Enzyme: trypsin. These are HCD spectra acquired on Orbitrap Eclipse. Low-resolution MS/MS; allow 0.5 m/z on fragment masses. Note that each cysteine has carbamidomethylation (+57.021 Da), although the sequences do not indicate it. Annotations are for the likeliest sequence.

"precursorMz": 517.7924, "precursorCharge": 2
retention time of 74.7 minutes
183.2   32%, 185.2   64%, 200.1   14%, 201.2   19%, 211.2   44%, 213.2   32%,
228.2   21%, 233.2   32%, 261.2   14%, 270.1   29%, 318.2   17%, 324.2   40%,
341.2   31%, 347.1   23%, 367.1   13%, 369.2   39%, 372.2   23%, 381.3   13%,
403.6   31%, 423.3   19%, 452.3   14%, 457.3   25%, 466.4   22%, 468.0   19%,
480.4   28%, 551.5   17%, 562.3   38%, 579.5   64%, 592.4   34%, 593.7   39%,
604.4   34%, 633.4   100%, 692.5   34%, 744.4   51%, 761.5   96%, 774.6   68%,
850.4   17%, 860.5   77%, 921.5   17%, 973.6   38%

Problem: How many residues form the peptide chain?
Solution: It has 9 residues.

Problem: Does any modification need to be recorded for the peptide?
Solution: Modifications to report: none.

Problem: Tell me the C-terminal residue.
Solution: The residue is arginine (R).

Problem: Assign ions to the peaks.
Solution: 457.3 y4; 604.4 y5; 774.6 y7; 921.5 y8; 261.2 b2; 318.2 b3; 860.5 b8; 233.2 a2

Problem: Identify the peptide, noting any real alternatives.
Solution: LFGIFPQGR - 0.99

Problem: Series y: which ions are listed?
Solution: y4, y5, y7 and y8.

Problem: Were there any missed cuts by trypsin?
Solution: No.